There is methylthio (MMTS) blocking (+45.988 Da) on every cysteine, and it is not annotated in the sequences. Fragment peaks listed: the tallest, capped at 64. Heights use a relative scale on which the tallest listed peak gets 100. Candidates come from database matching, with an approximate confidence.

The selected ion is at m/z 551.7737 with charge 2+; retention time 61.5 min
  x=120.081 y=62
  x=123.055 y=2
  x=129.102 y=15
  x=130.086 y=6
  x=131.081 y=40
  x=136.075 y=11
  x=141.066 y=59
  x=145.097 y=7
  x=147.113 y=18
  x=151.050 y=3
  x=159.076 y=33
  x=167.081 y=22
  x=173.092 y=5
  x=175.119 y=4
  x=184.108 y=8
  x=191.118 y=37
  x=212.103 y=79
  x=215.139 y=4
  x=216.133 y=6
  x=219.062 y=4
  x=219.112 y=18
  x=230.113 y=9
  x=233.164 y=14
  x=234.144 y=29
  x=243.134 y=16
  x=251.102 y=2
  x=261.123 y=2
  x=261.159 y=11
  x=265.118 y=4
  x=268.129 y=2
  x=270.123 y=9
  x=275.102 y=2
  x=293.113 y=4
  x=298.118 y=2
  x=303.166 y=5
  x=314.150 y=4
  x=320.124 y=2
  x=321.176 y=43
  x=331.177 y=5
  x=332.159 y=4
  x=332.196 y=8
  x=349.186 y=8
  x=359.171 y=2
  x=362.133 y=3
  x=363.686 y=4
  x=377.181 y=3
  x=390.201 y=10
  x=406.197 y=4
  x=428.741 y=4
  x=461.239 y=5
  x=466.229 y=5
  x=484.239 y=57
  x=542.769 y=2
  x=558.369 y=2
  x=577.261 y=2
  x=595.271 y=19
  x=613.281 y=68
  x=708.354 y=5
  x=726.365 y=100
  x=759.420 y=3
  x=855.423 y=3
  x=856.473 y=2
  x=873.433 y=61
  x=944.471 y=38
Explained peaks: {"y1": 147.113, "y2": 234.144, "y3": 321.176, "y4": 484.239, "y5": 613.281, "y6": 726.365, "y6^2": 363.686, "y7": 873.433, "y8": 944.471, "b2": 159.076, "b3": 230.113, "b4": 377.181, "y1-H2O": 129.102, "y1-NH3": 130.086, "y2-H2O": 216.133, "y3-H2O": 303.166, "y4-H2O": 466.229, "y5-H2O": 595.271, "y6-H2O": 708.354, "y7-H2O": 855.423, "b2-H2O": 141.066, "b3-H2O": 212.103, "b4-H2O": 359.171, "a2": 131.081, "a4": 349.186, "precursor-H2O^2": 542.769, "int. TA-CO": 145.097, "int. TA": 173.092, "int. AF-CO": 191.118, "int. LE-CO": 215.139, "int. AF": 219.112, "int. FL-CO": 233.164, "int. LE": 243.134, "int. YS": 251.102, "int. FL": 261.159, "int. EY-CO": 265.118, "int. EY-H2O": 275.102, "int. EY": 293.113, "int. AFL": 332.196, "int. FLE": 390.201, "int. LEY": 406.197, "int. AFLE": 461.239, "imm. F": 120.081, "imm. Y": 136.075}
Candidate sequences: {"GTAFLEYSSK": "secure"}
Modifications: none | Molecular formula: C50H75N11O17 | Explained intensity: 91% | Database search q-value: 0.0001

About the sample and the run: This sample is of Marchantia polymorpha origin. The protease used was trypsin. Mass spectrometer Orbitrap Exploris 480, fragmentation HCD.